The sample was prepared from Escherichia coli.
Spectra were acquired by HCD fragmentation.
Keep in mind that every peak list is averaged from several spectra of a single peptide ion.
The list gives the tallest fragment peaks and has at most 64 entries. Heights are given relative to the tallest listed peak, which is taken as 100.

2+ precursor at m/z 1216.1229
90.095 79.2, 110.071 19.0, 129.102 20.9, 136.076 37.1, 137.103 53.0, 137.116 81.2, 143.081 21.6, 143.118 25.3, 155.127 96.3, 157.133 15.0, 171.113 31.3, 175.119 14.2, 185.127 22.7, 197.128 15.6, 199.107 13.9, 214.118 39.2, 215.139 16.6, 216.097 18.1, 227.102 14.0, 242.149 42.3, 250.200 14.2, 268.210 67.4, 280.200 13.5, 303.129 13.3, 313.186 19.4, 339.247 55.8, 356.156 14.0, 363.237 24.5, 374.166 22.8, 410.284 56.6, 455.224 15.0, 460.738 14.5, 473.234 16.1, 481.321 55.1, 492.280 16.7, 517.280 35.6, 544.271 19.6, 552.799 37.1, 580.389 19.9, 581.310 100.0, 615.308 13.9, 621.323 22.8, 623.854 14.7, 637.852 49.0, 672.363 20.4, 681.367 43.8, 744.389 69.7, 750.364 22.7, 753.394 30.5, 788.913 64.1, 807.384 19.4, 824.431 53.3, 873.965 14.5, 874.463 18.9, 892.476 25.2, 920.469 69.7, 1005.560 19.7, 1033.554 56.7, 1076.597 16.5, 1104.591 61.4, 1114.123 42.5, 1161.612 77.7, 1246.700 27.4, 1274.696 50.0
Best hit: [Carboxymethyl]-R[Carboxymethyl]LMEEEGILAGISSGAAVAAALK[Carboxymethyl]
Reliability: uncertain, 60%
Alternative assignments: YVADLTKVDRYSYVM[Oxidation]HLVSR - outside chance, 15%; something else - outside chance, 25%
More than one sequence is compatible with the scan.
Identified fragments for the first candidate: -